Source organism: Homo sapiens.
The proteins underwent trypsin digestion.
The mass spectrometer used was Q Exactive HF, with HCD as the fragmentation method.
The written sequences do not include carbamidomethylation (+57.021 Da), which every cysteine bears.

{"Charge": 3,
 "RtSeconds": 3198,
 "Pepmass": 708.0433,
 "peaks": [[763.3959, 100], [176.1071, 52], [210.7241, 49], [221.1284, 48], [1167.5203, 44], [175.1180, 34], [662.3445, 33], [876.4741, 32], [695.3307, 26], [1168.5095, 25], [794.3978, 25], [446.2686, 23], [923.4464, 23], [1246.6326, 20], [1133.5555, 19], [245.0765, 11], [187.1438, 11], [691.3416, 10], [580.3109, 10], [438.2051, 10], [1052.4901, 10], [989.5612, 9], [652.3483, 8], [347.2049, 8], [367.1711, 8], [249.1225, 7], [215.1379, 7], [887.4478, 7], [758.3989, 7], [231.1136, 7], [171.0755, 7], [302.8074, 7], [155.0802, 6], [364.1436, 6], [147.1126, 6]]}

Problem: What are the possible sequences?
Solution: ASAHAITGPPTELITSEVTAR
P(correct): 0.99

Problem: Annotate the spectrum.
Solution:
175.12,y1
347.20,y3
446.27,y4
662.34,y6
763.40,y7
876.47,y8
989.56,y9
367.17,b4
438.21,b5
652.35,b7
1133.56,b12
1246.63,b13
691.34,b8-H2O
155.08,internal GP
187.14,internal IT-CO
215.14,internal IT

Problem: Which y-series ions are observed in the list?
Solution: y1, y3, y4, y6, y7, y8 and y9.

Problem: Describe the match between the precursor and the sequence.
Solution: Using the theoretical m/z of 708.0428, one obtains an error of +0.7 ppm.

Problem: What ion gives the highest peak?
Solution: m/z 763.3959 = y7; the last 7 residues (TSEVTAR), charge 1+.

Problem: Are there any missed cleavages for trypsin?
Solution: No site was missed.